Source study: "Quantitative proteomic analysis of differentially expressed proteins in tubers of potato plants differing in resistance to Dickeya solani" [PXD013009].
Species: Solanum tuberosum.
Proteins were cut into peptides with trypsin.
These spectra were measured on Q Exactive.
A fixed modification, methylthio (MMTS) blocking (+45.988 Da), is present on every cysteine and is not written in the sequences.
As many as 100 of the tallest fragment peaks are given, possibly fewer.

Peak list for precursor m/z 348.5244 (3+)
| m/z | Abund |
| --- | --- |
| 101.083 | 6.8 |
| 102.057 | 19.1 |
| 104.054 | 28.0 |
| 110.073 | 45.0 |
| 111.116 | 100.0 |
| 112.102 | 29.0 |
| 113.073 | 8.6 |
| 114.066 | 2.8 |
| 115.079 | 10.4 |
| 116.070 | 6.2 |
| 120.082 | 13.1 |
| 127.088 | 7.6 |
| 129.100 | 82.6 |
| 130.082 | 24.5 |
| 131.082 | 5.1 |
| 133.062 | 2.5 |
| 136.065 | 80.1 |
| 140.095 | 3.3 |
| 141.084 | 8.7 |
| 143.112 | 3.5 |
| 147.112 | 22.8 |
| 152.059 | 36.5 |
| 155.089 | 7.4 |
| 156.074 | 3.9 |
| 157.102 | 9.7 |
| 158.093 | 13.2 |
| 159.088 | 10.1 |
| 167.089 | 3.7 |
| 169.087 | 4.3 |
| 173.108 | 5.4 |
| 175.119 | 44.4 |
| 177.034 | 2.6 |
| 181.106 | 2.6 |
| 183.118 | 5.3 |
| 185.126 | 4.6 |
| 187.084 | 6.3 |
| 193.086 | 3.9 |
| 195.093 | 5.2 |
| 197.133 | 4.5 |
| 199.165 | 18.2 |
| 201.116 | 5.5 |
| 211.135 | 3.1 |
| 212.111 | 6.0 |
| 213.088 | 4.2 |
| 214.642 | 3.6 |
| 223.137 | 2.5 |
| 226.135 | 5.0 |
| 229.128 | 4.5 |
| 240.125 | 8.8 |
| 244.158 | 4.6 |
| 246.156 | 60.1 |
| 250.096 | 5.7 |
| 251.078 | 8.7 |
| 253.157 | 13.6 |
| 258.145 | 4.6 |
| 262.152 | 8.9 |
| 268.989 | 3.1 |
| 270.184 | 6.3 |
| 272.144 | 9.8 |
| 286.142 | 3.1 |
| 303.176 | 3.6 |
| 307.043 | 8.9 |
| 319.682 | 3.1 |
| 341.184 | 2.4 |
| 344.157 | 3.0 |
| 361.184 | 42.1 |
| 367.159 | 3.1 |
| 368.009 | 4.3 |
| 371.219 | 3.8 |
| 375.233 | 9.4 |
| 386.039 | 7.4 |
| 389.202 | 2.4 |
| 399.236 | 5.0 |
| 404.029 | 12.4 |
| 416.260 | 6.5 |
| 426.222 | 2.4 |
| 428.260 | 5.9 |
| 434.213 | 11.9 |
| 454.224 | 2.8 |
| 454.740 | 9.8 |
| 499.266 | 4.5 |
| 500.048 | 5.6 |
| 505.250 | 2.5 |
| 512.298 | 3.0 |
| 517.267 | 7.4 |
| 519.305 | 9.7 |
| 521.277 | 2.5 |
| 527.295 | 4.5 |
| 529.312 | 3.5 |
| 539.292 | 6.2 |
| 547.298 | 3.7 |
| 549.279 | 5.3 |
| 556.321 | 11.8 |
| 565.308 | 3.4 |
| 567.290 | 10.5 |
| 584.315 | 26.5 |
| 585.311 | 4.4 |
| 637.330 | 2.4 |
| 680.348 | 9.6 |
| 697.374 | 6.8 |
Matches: {"LREQGVDAR": "99%"}
Molecular formula: C42H74N16O15; Monoisotopic mass: 1042.5520 Da; Precursor error: -0.6 ppm; Bond coverage: 6 of 8; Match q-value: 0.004; Residues the ladder does not order: L1-E3
Assignments: 127.09 [b2-NH3^2]; 158.09 [y1-NH3]; 175.12 [y1]; 229.13 [y2-NH3]; 246.16 [y2]; 286.14 [internal VDA]; 344.16 [y3-NH3]; 361.18 [y3]; 399.24 [b3]; 426.22 [b8-H2O^2]; 499.27 [y5-H2O]; 527.30 [b4]; 556.32 [a5]; 567.29 [b5-NH3]; 584.32 [b5]